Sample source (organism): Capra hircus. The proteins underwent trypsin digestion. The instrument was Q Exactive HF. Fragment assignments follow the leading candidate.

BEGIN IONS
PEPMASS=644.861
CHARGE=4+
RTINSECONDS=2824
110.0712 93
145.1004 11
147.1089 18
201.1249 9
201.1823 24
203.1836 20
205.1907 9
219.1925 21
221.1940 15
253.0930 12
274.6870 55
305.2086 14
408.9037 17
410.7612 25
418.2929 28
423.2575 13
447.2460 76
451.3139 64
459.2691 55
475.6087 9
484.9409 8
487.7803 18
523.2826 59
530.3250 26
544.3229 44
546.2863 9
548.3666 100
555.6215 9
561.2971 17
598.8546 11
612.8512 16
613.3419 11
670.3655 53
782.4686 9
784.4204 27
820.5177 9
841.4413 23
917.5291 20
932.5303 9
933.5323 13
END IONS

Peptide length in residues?
It has 17 residues.

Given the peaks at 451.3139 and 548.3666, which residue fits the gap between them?
Here the gap is 97.0527, a match for proline (P) with its residue mass of 97.0528.

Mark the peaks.
y1 at 451.3139 | y2 at 548.3666 | y2^2+ at 274.6870 | y4 at 782.4686 | b1 at 418.2929 | b5 at 917.5291 | b5^2+ at 459.2691 | b6^2+ at 487.7803 | b7^2+ at 544.3229 | b8^2+ at 612.8512 | b8^3+ at 408.9037 | b9^2+ at 670.3655 | b9^3+ at 447.2460 | b10^3+ at 484.9409 | b11^2+ at 784.4204 | b11^3+ at 523.2826 | b12^2+ at 841.4413 | b12^3+ at 561.2971 | HD internal at 253.0930 | immonium H at 110.0712

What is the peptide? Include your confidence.
(+304.21)-IIDRN(+0.98)GIHDLDNISFPK(+304.21)
Posterior probability: 98%

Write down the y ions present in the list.
y1, y2 and y4.